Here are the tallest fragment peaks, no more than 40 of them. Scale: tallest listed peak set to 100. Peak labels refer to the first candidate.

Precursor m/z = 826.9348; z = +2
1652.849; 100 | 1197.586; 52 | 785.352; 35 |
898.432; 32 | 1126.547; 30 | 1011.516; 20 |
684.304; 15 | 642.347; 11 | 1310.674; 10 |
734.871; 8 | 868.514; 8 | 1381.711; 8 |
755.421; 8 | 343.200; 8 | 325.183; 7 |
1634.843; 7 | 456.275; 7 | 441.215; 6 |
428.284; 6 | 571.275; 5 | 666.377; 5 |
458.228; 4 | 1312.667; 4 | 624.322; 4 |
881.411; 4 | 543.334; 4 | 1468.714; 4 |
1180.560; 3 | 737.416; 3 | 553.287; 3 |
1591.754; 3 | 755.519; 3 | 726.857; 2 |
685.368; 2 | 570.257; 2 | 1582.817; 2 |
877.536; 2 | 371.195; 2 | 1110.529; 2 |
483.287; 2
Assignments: y3 441.215, y4 570.257, y5 684.304, y6 785.352, y7 898.432, y8 1011.516, y9 1126.547, y10 1197.586, y11 1310.674, y12 1381.711, y13 1468.714, y13^2 734.871, b4 343.200, b5 456.275, b7 642.347, b8 755.421, b9 868.514, y7-NH3 881.411, y10-NH3 1180.560, b4-H2O 325.183, b8-H2O 737.416, a5 428.284, precursor 1652.849
Possible sequences:
1) ALSAIADLLTNEHER: very high, 99%
Mods: none
Precursor error: +1.3 ppm
Bonds covered: 11 of 14
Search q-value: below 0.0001
Species: Homo sapiens

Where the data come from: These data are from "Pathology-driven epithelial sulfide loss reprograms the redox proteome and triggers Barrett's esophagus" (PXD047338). Sample species: Homo sapiens. Sample conditions: material: esophageal biopsy. The digestion used trypsin. Instrument: timsTOF Pro 2.